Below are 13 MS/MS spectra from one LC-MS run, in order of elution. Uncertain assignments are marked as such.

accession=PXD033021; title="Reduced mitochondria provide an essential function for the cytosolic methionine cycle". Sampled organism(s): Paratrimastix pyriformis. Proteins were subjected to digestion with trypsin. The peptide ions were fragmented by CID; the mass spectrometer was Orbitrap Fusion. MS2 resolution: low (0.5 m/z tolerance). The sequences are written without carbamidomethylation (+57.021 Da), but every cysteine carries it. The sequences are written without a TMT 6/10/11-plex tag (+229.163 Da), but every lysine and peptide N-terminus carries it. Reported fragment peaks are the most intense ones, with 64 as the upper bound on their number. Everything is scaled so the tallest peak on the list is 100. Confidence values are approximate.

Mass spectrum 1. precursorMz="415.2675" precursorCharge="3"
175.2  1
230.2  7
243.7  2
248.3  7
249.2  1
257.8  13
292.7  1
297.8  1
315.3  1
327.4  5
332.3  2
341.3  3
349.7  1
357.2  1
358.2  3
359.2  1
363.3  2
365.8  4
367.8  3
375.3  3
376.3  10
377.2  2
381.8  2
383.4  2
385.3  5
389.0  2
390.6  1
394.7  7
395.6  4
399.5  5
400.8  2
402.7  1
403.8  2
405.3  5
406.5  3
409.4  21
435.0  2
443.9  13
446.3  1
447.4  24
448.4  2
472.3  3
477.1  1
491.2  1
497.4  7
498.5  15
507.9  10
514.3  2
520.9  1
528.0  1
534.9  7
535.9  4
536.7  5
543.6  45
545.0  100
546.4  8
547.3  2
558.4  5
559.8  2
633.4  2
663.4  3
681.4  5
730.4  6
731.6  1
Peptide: GARPSVAK - very likely
Mods: only the fixed ones | Matched intensity: 27% | Source protein: Cell division control protein 48 E (PAPYR_6990, A0ABQ8UE22) | Neutral mass: 1242.781 Da
Matched peaks:
175.2  1 [?]
230.2  7 [?]
243.7  2 [?]
248.3  7 [?]
249.2  1 [?]
257.8  13 [b3++]
292.7  1 [?]
297.8  1 [?]
315.3  1 [?]
327.4  5 [?]
332.3  2 [?]
341.3  3 [?]
349.7  1 [?]
357.2  1 [?]
358.2  3 [?]
359.2  1 [?]
363.3  2 [?]
365.8  4 [y5++]
367.8  3 [?]
375.3  3 [?]
376.3  10 [y1]
377.2  2 [y1 iso1]
381.8  2 [?]
383.4  2 [?]
385.3  5 [?]
389.0  2 [?]
390.6  1 [?]
394.7  7 [?]
395.6  4 [?]
399.5  5 [b6++]
400.8  2 [?]
402.7  1 [?]
403.8  2 [?]
405.3  5 [?]
406.5  3 [?]
409.4  21 [prec-H2O+++]
435.0  2 [?]
443.9  13 [y6++]
446.3  1 [?]
447.4  24 [y2]
448.4  2 [y2 iso1]
472.3  3 [?]
477.1  1 [?]
491.2  1 [?]
497.4  7 [?]
498.5  15 [?]
507.9  10 [?]
514.3  2 [b3]
520.9  1 [?]
528.0  1 [?]
534.9  7 [?]
535.9  4 [?]
536.7  5 [?]
543.6  45 [?]
545.0  100 [?]
546.4  8 [y3]
547.3  2 [y3 iso1]
558.4  5 [?]
559.8  2 [?]
633.4  2 [?]
663.4  3 [?]
681.4  5 [?]
730.4  6 [y5]
731.6  1 [y5 iso1]

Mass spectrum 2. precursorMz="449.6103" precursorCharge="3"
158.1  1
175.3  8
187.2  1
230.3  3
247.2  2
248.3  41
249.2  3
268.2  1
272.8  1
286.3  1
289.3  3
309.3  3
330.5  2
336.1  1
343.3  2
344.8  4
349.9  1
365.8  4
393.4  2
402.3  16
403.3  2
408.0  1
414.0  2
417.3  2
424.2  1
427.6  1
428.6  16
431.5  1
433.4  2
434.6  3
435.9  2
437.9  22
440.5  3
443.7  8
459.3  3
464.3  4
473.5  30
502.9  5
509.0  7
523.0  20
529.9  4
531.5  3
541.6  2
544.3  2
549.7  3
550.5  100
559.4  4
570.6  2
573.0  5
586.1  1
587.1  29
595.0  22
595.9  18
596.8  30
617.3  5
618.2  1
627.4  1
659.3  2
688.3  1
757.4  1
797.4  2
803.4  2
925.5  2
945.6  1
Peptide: TKGEANLR - likely
Neutral mass: 1345.809 Da
Matched peaks:
158.1  1 [?]
175.3  8 [y1]
187.2  1 [?]
230.3  3 [?]
247.2  2 [?]
248.3  41 [?]
249.2  3 [?]
268.2  1 [?]
272.8  1 [?]
286.3  1 [?]
289.3  3 [?]
309.3  3 [?]
330.5  2 [?]
336.1  1 [?]
343.3  2 [?]
344.8  4 [b2++]
349.9  1 [?]
365.8  4 [?]
393.4  2 [?]
402.3  16 [y3]
403.3  2 [y3 iso1]
408.0  1 [?]
414.0  2 [?]
417.3  2 [?]
424.2  1 [?]
427.6  1 [?]
428.6  16 [?]
431.5  1 [?]
433.4  2 [?]
434.6  3 [?]
435.9  2 [?]
437.9  22 [b4++]
440.5  3 [?]
443.7  8 [prec-H2O+++]
459.3  3 [?]
464.3  4 [?]
473.5  30 [y4 or b5++]
502.9  5 [?]
509.0  7 [y7++]
523.0  20 [?]
529.9  4 [?]
531.5  3 [?]
541.6  2 [?]
544.3  2 [?]
549.7  3 [?]
550.5  100 [?]
559.4  4 [?]
570.6  2 [?]
573.0  5 [?]
586.1  1 [?]
587.1  29 [b7++]
595.0  22 [?]
595.9  18 [?]
596.8  30 [?]
617.3  5 [?]
618.2  1 [?]
627.4  1 [?]
659.3  2 [y6]
688.3  1 [?]
757.4  1 [?]
797.4  2 [?]
803.4  2 [?]
925.5  2 [?]
945.6  1 [?]

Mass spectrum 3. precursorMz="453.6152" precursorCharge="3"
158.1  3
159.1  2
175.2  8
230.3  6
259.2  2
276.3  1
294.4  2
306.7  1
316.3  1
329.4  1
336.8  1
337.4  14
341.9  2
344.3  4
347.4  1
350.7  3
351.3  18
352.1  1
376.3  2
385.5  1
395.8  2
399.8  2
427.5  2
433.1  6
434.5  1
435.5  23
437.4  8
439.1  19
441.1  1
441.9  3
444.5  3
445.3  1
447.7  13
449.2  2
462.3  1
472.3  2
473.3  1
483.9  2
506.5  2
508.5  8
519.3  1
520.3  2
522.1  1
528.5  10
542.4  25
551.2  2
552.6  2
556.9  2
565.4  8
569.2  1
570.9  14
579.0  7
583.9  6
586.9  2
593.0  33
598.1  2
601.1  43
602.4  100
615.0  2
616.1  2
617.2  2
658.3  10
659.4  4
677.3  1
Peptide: NKPVWTR - very likely
Mods: only the fixed ones | Matched intensity: 29% | Source protein: Alpha-1,4 glucan phosphorylase (PAPYR_3115, A0ABQ8UUU0) | Neutral mass: 1357.824 Da
Matched peaks:
158.1  3 [y1-NH3]
159.1  2 [?]
175.2  8 [y1]
230.3  6 [?]
259.2  2 [?]
276.3  1 [?]
294.4  2 [?]
306.7  1 [?]
316.3  1 [?]
329.4  1 [?]
336.8  1 [?]
337.4  14 [?]
341.9  2 [?]
344.3  4 [b1]
347.4  1 [?]
350.7  3 [?]
351.3  18 [b2++]
352.1  1 [?]
376.3  2 [?]
385.5  1 [?]
395.8  2 [?]
399.8  2 [?]
427.5  2 [?]
433.1  6 [?]
434.5  1 [?]
435.5  23 [?]
437.4  8 [?]
439.1  19 [?]
441.1  1 [?]
441.9  3 [?]
444.5  3 [?]
445.3  1 [?]
447.7  13 [prec-H2O+++]
449.2  2 [?]
462.3  1 [?]
472.3  2 [?]
473.3  1 [?]
483.9  2 [?]
506.5  2 [?]
508.5  8 [y6++]
519.3  1 [?]
520.3  2 [?]
522.1  1 [?]
528.5  10 [?]
542.4  25 [b5++]
551.2  2 [?]
552.6  2 [?]
556.9  2 [?]
565.4  8 [?]
569.2  1 [?]
570.9  14 [?]
579.0  7 [?]
583.9  6 [b6-H2O++]
586.9  2 [?]
593.0  33 [b6++]
598.1  2 [?]
601.1  43 [?]
602.4  100 [?]
615.0  2 [?]
616.1  2 [?]
617.2  2 [?]
658.3  10 [y5]
659.4  4 [y5 iso1]
677.3  1 [?]

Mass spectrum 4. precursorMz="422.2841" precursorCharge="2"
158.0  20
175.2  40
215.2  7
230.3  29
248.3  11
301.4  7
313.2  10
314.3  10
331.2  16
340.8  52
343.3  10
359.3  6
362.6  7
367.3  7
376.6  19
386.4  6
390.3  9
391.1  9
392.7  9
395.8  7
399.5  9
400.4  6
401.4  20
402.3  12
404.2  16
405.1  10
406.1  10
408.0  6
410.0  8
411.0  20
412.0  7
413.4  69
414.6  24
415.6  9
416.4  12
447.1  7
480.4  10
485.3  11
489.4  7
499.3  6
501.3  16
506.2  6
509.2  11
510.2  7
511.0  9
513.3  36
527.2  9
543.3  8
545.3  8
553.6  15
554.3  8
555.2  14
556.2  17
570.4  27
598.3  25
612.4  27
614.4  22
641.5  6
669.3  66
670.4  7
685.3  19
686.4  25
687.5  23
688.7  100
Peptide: no confident match
Neutral mass: 842.554 Da

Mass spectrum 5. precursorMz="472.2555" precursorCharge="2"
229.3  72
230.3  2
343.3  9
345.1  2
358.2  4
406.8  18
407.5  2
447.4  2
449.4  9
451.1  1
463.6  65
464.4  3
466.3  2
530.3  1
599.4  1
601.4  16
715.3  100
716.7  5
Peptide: DQGANPL - likely
Neutral mass: 942.496 Da
Matched peaks:
229.3  72 [y2]
230.3  2 [?]
343.3  9 [y3]
345.1  2 [b1]
358.2  4 [?]
406.8  18 [?]
407.5  2 [?]
447.4  2 [?]
449.4  9 [?]
451.1  1 [?]
463.6  65 [prec-H2O++]
464.4  3 [?]
466.3  2 [?]
530.3  1 [b3]
599.4  1 [?]
601.4  16 [b4]
715.3  100 [b5]
716.7  5 [?]

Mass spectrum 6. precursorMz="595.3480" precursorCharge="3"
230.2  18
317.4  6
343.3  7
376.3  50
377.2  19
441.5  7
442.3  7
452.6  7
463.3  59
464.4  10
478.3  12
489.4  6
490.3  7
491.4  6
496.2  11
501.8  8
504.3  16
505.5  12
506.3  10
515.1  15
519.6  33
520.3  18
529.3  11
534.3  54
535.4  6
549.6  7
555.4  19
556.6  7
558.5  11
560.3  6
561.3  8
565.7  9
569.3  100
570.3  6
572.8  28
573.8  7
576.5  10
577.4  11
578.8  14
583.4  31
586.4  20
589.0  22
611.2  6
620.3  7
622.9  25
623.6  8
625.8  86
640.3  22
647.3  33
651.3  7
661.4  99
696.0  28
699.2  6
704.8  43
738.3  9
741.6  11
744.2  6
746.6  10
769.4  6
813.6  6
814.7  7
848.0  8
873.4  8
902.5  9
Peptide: HCLPPGFVLASK - very likely
Mods: only the fixed ones | Matched intensity: 57% | Source protein: Translation machinery-associated protein 46 (PAPYR_2783, A0ABQ8UT89) | Neutral mass: 1783.022 Da
Matched peaks:
230.2  18 [?]
317.4  6 [?]
343.3  7 [?]
376.3  50 [y1]
377.2  19 [?]
441.5  7 [?]
442.3  7 [?]
452.6  7 [?]
463.3  59 [y2]
464.4  10 [y2 iso1]
478.3  12 [?]
489.4  6 [?]
490.3  7 [?]
491.4  6 [?]
496.2  11 [?]
501.8  8 [?]
504.3  16 [?]
505.5  12 [?]
506.3  10 [?]
515.1  15 [?]
519.6  33 [b7++]
520.3  18 [?]
529.3  11 [?]
534.3  54 [y3]
535.4  6 [y3 iso1]
549.6  7 [?]
555.4  19 [?]
556.6  7 [?]
558.5  11 [?]
560.3  6 [b8-H2O++]
561.3  8 [?]
565.7  9 [?]
569.3  100 [b8++]
570.3  6 [?]
572.8  28 [y9++]
573.8  7 [?]
576.5  10 [?]
577.4  11 [?]
578.8  14 [?]
583.4  31 [?]
586.4  20 [?]
589.0  22 [?]
611.2  6 [?]
620.3  7 [?]
622.9  25 [?]
623.6  8 [?]
625.8  86 [b9++]
640.3  22 [b3]
647.3  33 [y4]
651.3  7 [?]
661.4  99 [b10++]
696.0  28 [b11-H2O++]
699.2  6 [?]
704.8  43 [b11++]
738.3  9 [?]
741.6  11 [?]
744.2  6 [?]
746.6  10 [y5]
769.4  6 [?]
813.6  6 [?]
814.7  7 [?]
848.0  8 [?]
873.4  8 [b6-H2O]
902.5  9 [?]

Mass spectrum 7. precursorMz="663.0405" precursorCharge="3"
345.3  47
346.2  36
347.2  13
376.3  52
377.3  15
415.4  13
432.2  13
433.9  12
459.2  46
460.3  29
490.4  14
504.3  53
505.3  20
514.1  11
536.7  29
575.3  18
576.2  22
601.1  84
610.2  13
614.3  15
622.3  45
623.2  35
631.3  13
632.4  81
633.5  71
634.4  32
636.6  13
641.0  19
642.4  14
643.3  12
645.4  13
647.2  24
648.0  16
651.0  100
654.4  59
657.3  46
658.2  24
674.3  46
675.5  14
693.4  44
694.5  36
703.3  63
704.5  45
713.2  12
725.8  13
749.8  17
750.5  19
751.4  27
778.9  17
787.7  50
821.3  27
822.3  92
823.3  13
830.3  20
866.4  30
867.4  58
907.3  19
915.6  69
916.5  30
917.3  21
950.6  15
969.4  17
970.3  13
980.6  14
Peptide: VLSEEERQEIISGLR - toss-up
Neutral mass: 1986.100 Da
Matched peaks:
345.3  47 [y3]
346.2  36 [?]
347.2  13 [?]
376.3  52 [?]
377.3  15 [?]
415.4  13 [y4-NH3]
432.2  13 [y4]
433.9  12 [?]
459.2  46 [?]
460.3  29 [?]
490.4  14 [?]
504.3  53 [?]
505.3  20 [?]
514.1  11 [?]
536.7  29 [y9++ or b7++]
575.3  18 [?]
576.2  22 [?]
601.1  84 [y10++ or b8++]
610.2  13 [?]
614.3  15 [?]
622.3  45 [?]
623.2  35 [?]
631.3  13 [?]
632.4  81 [?]
633.5  71 [?]
634.4  32 [?]
636.6  13 [?]
641.0  19 [?]
642.4  14 [?]
643.3  12 [?]
645.4  13 [?]
647.2  24 [?]
648.0  16 [?]
651.0  100 [?]
654.4  59 [?]
657.3  46 [prec-H2O+++]
658.2  24 [?]
674.3  46 [?]
675.5  14 [?]
693.4  44 [?]
694.5  36 [?]
703.3  63 [?]
704.5  45 [?]
713.2  12 [?]
725.8  13 [?]
749.8  17 [?]
750.5  19 [?]
751.4  27 [?]
778.9  17 [b11++]
787.7  50 [y7 or b5]
821.3  27 [?]
822.3  92 [b12++]
823.3  13 [?]
830.3  20 [y14++]
866.4  30 [?]
867.4  58 [?]
907.3  19 [b14++]
915.6  69 [y8]
916.5  30 [?]
917.3  21 [?]
950.6  15 [?]
969.4  17 [?]
970.3  13 [?]
980.6  14 [?]

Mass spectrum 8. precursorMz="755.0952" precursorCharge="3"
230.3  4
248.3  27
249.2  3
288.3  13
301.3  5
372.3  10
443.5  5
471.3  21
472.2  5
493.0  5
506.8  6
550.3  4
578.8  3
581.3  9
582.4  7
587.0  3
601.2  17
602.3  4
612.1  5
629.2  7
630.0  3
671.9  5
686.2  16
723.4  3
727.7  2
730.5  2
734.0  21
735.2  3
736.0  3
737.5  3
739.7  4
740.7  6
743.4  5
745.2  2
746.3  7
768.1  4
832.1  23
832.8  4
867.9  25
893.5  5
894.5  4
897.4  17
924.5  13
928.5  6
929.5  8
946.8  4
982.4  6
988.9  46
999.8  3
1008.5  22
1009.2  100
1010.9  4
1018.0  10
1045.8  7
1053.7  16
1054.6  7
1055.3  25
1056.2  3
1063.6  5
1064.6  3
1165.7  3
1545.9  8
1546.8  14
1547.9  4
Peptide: none found
Neutral mass: 2262.264 Da

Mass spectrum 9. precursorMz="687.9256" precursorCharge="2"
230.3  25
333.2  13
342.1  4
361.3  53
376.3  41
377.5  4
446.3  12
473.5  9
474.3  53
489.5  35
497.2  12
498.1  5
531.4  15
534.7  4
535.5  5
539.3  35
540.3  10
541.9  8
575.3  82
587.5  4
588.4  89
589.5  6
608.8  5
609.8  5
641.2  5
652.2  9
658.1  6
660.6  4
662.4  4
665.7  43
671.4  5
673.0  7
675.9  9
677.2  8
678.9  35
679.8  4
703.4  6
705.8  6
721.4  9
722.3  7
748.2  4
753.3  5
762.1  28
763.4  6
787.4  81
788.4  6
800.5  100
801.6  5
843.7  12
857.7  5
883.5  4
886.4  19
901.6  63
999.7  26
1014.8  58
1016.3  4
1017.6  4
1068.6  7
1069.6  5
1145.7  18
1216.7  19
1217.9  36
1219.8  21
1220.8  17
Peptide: MLLEVPSK - long shot
Neutral mass: 1373.837 Da
Matched peaks:
230.3  25 [?]
333.2  13 [a1]
342.1  4 [?]
361.3  53 [b1]
376.3  41 [y1]
377.5  4 [y1 iso1]
446.3  12 [a2 or y2-NH3]
473.5  9 [?]
474.3  53 [b2]
489.5  35 [?]
497.2  12 [?]
498.1  5 [?]
531.4  15 [?]
534.7  4 [?]
535.5  5 [?]
539.3  35 [?]
540.3  10 [?]
541.9  8 [?]
575.3  82 [?]
587.5  4 [b3]
588.4  89 [?]
589.5  6 [?]
608.8  5 [?]
609.8  5 [?]
641.2  5 [?]
652.2  9 [?]
658.1  6 [?]
660.6  4 [?]
662.4  4 [?]
665.7  43 [?]
671.4  5 [?]
673.0  7 [?]
675.9  9 [?]
677.2  8 [?]
678.9  35 [prec-H2O++]
679.8  4 [?]
703.4  6 [?]
705.8  6 [?]
721.4  9 [?]
722.3  7 [?]
748.2  4 [?]
753.3  5 [?]
762.1  28 [?]
763.4  6 [?]
787.4  81 [?]
788.4  6 [?]
800.5  100 [?]
801.6  5 [?]
843.7  12 [?]
857.7  5 [?]
883.5  4 [?]
886.4  19 [?]
901.6  63 [y6]
999.7  26 [b7]
1014.8  58 [y7]
1016.3  4 [?]
1017.6  4 [?]
1068.6  7 [?]
1069.6  5 [?]
1145.7  18 [?]
1216.7  19 [?]
1217.9  36 [?]
1219.8  21 [?]
1220.8  17 [?]

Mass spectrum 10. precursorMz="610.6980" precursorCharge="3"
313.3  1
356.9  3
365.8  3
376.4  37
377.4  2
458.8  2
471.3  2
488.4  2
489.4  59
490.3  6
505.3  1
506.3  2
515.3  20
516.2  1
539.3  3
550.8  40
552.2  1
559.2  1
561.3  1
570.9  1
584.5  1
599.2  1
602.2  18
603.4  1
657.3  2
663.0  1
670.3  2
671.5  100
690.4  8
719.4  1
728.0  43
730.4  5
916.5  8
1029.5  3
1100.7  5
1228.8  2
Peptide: LPSFQPEAIELK - likely / TVDGLQALQDALK - long shot / LPSFQPEAEILK - long shot
Neutral mass: 1829.072 Da
Matched peaks for the leading candidate:
313.3  1 [?]
356.9  3 [?]
365.8  3 [?]
376.4  37 [y1]
377.4  2 [y1 iso1]
458.8  2 [?]
471.3  2 [?]
488.4  2 [?]
489.4  59 [y2]
490.3  6 [y2 iso1]
505.3  1 [?]
506.3  2 [?]
515.3  20 [?]
516.2  1 [?]
539.3  3 [?]
550.8  40 [?]
552.2  1 [?]
559.2  1 [?]
561.3  1 [?]
570.9  1 [?]
584.5  1 [?]
599.2  1 [?]
602.2  18 [?]
603.4  1 [?]
657.3  2 [?]
663.0  1 [?]
670.3  2 [?]
671.5  100 [b10++]
690.4  8 [?]
719.4  1 [?]
728.0  43 [b11++]
730.4  5 [?]
916.5  8 [?]
1029.5  3 [?]
1100.7  5 [?]
1228.8  2 [?]

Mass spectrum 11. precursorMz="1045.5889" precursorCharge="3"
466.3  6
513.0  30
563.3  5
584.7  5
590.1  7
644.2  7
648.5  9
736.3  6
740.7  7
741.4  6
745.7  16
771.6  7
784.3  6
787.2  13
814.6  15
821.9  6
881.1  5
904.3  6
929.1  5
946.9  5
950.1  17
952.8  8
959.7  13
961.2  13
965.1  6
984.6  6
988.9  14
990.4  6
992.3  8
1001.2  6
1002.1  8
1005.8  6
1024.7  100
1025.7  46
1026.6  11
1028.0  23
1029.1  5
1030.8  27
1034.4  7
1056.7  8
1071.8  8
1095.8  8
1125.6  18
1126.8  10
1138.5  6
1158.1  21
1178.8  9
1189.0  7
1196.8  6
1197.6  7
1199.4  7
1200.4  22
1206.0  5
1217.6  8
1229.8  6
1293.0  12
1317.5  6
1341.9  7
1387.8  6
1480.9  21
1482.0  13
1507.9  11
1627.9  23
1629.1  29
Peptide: LSTGQAPVTDPALFPTLATPPAPAGASK - very likely
Mods: only the fixed ones | Matched intensity: 45% | Source protein: Uncharacterized protein (PAPYR_4382, A0ABQ8UQL2) | Neutral mass: 3133.745 Da
Matched peaks:
466.3  6 [?]
513.0  30 [y9++]
563.3  5 [y10++]
584.7  5 [?]
590.1  7 [?]
644.2  7 [?]
648.5  9 [?]
736.3  6 [?]
740.7  7 [?]
741.4  6 [?]
745.7  16 [y14-H2O++]
771.6  7 [?]
784.3  6 [?]
787.2  13 [?]
814.6  15 [b14++]
821.9  6 [?]
881.1  5 [?]
904.3  6 [?]
929.1  5 [?]
946.9  5 [?]
950.1  17 [?]
952.8  8 [?]
959.7  13 [y18-H2O++]
961.2  13 [b17-H2O++]
965.1  6 [?]
984.6  6 [?]
988.9  14 [?]
990.4  6 [?]
992.3  8 [?]
1001.2  6 [?]
1002.1  8 [?]
1005.8  6 [b18++]
1024.7  100 [y9]
1025.7  46 [y9 iso1]
1026.6  11 [?]
1028.0  23 [?]
1029.1  5 [?]
1030.8  27 [?]
1034.4  7 [?]
1056.7  8 [?]
1071.8  8 [?]
1095.8  8 [b20-H2O++]
1125.6  18 [y10]
1126.8  10 [?]
1138.5  6 [?]
1158.1  21 [?]
1178.8  9 [?]
1189.0  7 [?]
1196.8  6 [y11]
1197.6  7 [?]
1199.4  7 [?]
1200.4  22 [?]
1206.0  5 [?]
1217.6  8 [?]
1229.8  6 [?]
1293.0  12 [?]
1317.5  6 [?]
1341.9  7 [?]
1387.8  6 [y27-H2O++]
1480.9  21 [b13]
1482.0  13 [b13 iso1]
1507.9  11 [y14]
1627.9  23 [b14]
1629.1  29 [?]

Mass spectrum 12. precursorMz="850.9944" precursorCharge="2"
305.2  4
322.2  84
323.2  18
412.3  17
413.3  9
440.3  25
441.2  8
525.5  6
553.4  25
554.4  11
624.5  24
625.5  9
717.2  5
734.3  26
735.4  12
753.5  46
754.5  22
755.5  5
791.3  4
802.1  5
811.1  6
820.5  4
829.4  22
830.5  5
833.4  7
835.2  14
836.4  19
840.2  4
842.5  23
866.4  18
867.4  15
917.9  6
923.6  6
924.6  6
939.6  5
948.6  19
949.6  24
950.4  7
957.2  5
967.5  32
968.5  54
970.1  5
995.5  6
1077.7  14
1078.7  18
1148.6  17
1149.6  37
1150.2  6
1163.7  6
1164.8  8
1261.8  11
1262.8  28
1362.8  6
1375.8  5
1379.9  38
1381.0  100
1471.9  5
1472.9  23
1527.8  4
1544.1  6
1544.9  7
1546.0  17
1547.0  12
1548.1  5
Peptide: unknown
Neutral mass: 1699.974 Da

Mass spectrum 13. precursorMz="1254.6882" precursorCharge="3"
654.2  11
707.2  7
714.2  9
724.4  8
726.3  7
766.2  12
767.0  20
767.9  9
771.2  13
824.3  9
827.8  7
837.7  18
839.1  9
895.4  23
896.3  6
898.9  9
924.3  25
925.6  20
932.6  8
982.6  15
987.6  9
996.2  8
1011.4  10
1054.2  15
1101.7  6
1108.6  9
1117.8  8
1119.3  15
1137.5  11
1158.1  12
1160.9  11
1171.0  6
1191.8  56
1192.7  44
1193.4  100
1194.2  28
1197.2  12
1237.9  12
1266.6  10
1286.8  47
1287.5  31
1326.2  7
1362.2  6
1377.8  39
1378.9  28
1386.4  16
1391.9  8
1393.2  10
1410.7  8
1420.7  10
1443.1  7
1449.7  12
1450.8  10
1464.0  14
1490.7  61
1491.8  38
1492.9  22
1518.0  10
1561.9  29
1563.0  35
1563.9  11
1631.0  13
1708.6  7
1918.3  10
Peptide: ATPGPAPGDLTLAVAPADGALEVAWPAVSAPAQVPVR - very likely
Mods: only the fixed ones | Matched intensity: 43% | Source protein: DNA double-strand break repair Rad50 ATPase (PAPYR_7338, A0ABQ8UHA0) | Neutral mass: 3761.043 Da
Matched peaks:
654.2  11 [?]
707.2  7 [?]
714.2  9 [?]
724.4  8 [b6]
726.3  7 [?]
766.2  12 [?]
767.0  20 [?]
767.9  9 [?]
771.2  13 [?]
824.3  9 [?]
827.8  7 [?]
837.7  18 [y8]
839.1  9 [y16++]
895.4  23 [?]
896.3  6 [?]
898.9  9 [?]
924.3  25 [?]
925.6  20 [?]
932.6  8 [?]
982.6  15 [?]
987.6  9 [?]
996.2  8 [?]
1011.4  10 [?]
1054.2  15 [?]
1101.7  6 [?]
1108.6  9 [?]
1117.8  8 [?]
1119.3  15 [?]
1137.5  11 [?]
1158.1  12 [b23++]
1160.9  11 [?]
1171.0  6 [?]
1191.8  56 [y12]
1192.7  44 [y12 iso1]
1193.4  100 [b24++]
1194.2  28 [?]
1197.2  12 [?]
1237.9  12 [?]
1266.6  10 [?]
1286.8  47 [?]
1287.5  31 [?]
1326.2  7 [?]
1362.2  6 [?]
1377.8  39 [y13]
1378.9  28 [y13 iso1]
1386.4  16 [?]
1391.9  8 [b13]
1393.2  10 [?]
1410.7  8 [?]
1420.7  10 [?]
1443.1  7 [y29++]
1449.7  12 [?]
1450.8  10 [?]
1464.0  14 [?]
1490.7  61 [b14]
1491.8  38 [b14 iso1]
1492.9  22 [?]
1518.0  10 [?]
1561.9  29 [b15]
1563.0  35 [?]
1563.9  11 [?]
1631.0  13 [a16]
1708.6  7 [?]
1918.3  10 [y19]